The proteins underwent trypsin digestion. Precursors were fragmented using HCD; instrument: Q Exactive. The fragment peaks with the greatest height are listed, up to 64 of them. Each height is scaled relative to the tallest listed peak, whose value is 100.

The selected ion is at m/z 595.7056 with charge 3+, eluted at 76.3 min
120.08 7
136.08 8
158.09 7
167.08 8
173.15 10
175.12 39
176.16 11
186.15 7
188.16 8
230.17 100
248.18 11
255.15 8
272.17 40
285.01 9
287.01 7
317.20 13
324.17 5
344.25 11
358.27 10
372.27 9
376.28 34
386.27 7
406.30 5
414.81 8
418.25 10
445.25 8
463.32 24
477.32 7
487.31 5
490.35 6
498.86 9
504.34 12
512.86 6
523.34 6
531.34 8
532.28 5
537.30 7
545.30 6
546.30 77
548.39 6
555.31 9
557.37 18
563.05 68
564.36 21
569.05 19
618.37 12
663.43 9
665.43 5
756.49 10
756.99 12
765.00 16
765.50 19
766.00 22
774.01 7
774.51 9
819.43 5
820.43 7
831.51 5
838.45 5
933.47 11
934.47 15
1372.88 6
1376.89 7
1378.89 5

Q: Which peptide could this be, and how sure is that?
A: [TMT6plex]-RK[TMT6plex]IS[Phospho]VVSTK[TMT6plex] [99%]

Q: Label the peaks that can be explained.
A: 230.17 (whole tag), 563.05 (prec-H3PO4+++), 376.28 (y1+), 463.32 (b4-H3PO4++), 564.36 (y3+), 663.43 (y4+), 372.27 (b2++), 386.27 (b1+), 477.32 (y2+), 512.86 (b5-H3PO4++), 831.51 (y6-H3PO4+)